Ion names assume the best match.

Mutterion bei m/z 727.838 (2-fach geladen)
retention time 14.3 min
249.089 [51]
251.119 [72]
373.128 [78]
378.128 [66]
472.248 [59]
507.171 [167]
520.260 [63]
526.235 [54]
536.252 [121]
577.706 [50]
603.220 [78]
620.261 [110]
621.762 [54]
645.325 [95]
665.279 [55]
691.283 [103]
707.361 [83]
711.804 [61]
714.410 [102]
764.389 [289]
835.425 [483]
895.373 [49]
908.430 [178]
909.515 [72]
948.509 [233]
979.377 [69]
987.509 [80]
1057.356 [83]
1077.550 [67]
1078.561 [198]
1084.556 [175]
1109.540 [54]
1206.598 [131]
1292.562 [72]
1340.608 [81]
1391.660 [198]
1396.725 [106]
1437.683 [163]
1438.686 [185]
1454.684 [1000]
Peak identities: {"707.361": "y6", "764.389": "y7 +G", "835.425": "y8 +A", "948.509": "y9 +I", "1077.550": "y10 +E", "1206.598": "y11 +E", "249.089": "b2 +M[+15.9949]T", "378.128": "b3 +E", "507.171": "b4 +E", "620.261": "b5 +I", "691.283": "b6 +A", "895.373": "b8 +GF", "645.325": "y12-H2O++"}
Suggested sequence: M[+15.9949]TEEIAGFQTSPK
Confidence: secure, 99%
PTMs: oxidation on M1; Theoretical neutral mass: 1453.6759 Da; Matched intensity: 35%; Bonds covered: 7 of 12; Neutral mass: 1453.661 Da; Order not fixed by the main ion series: M1-T2, Q9-K13

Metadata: Proteins were subjected to digestion with trypsin. Recorded on timsTOF Pro.